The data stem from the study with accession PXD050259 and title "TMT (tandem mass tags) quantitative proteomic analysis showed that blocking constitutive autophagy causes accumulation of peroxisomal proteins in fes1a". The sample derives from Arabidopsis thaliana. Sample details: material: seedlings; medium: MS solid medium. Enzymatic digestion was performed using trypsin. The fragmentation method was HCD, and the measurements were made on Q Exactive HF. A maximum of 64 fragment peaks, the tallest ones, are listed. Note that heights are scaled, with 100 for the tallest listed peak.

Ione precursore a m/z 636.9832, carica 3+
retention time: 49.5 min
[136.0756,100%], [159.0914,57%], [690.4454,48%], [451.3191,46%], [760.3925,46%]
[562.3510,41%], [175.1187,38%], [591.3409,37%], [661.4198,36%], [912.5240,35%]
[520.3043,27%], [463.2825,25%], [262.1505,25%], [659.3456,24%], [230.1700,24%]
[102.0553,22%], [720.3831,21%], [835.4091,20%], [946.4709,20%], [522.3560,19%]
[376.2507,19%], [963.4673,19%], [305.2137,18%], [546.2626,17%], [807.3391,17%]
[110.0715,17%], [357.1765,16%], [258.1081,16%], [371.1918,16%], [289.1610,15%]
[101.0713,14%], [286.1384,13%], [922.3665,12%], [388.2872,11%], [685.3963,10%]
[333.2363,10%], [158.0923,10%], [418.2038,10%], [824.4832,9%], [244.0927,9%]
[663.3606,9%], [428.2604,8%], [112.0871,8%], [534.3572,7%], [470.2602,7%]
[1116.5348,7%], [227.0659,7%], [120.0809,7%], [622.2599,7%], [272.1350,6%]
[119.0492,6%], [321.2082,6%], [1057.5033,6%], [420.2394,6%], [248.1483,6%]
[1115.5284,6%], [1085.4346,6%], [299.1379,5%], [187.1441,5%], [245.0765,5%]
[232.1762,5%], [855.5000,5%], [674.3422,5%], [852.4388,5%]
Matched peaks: 175.12: y1 +R, 289.16: y2 +N, 418.20: y3 +E, 546.26: y4 +Q, 659.35: y5 +L, 760.39: y6 +T, 946.47: y7 +W, 376.25: b1 +[TMTpro]-A, 463.28: b2 +S, 520.30: b3 +G, 591.34: b4 +A, 720.38: b5 +E, 835.41: b6 +D, 963.47: b7 +Q, 158.09: y1-NH3, 272.14: y2-NH3, 1057.50: y8-NH3, 258.11: int. GAE, 371.19: int. LQE, 101.07: Q immonium, 102.06: E immonium, 112.09: R-NH3 immonium, 159.09: W immonium, 305.21: tag ion
Sequences that fit:
#1 [TMTpro]-ASGAEDQWTLQENR	confident
Mods: a TMTpro tag on the N-terminus
Elemental formula: C74[13C]7H126N22[15N]2O29
Monoisotopic mass: 1907.9298 Da
Matched intensity: 45%
Bond coverage: 13 of 13
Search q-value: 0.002
Observed mass: 1907.928 Da
Peptide ends: one end was not made by the enzyme
Order not shown by the fragments: none